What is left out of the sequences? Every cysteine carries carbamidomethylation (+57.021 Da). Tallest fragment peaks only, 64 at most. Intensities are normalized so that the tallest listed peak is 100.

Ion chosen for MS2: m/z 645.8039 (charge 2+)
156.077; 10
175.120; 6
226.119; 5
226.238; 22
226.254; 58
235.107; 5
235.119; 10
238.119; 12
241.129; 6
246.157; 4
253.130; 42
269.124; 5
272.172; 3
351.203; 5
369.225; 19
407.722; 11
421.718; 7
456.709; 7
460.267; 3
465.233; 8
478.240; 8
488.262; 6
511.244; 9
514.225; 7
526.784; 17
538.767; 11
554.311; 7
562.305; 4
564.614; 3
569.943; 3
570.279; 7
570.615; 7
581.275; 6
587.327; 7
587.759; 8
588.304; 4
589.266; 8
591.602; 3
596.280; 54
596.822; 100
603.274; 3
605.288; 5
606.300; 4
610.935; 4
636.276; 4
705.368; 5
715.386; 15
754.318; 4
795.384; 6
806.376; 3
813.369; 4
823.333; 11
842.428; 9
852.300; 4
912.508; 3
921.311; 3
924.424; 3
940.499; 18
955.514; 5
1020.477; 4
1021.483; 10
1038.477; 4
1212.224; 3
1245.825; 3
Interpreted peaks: 253.130 y2, 940.499 b9-H3PO4, 526.784 y9(2+), 715.386 b7-H3PO4, 238.119 b3-H3PO4, 156.077 y1, 235.119 y2-H2O, 842.428 y7, 478.240 y4, 587.327 b6-H3PO4, 421.718 y7(2+), 488.262 b5-H3PO4, 351.203 b4-H3PO4, 705.368 y6, 955.514 y8, 226.119 int. QP, 562.305 y10(2+), 606.300 y5, 813.369 b7, 1038.477 b9
Proposed peptides: {"S[+79.9663]APLHVQPQPH": "confident"}
Modified residues: phosphorylation on S1; Formula: C54H84N17O18P; Calculated monoisotopic mass: 1289.5918 Da; Error: +1.1 ppm; Neutral mass: 1289.593 Da; Order not shown by the fragments: P8-Q9

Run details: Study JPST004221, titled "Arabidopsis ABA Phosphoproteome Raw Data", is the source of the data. The sample derives from Arabidopsis thaliana. Conditions of this sample: strain: Col-0; genotype: wild type; material: root; treatment: abscisic acid (ABA); dose: 50 µM; time: 0 min; extract: phosphopeptide enrichment (HAMMOC). Protease used: trypsin. MS instrument: Q Exactive | fragmentation: HCD.